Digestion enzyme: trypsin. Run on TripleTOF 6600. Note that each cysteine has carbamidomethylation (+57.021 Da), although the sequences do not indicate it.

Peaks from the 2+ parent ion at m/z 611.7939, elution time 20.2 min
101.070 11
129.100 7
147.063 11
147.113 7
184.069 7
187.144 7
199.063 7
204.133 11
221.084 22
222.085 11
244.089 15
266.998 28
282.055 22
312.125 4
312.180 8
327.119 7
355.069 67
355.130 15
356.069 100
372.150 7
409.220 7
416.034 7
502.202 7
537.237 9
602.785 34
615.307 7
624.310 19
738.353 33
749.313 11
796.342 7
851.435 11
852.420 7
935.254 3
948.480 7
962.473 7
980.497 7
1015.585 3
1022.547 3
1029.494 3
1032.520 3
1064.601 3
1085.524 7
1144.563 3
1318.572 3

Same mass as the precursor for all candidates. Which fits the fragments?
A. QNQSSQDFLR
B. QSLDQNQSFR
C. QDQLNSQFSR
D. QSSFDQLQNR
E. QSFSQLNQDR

C - QDQLNSQFSR. Number of matched b and y ions: 2 for A, 1 for B, 6 for C, 0 for D and 0 for E.

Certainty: 0.99
Assigned peaks:
101.07 a1
244.09 b2
355.13 b3-17
372.15 b3
409.22 y3
602.79 prec-18^2+
624.31 y5
738.35 y6
851.44 y7
962.47 y8-17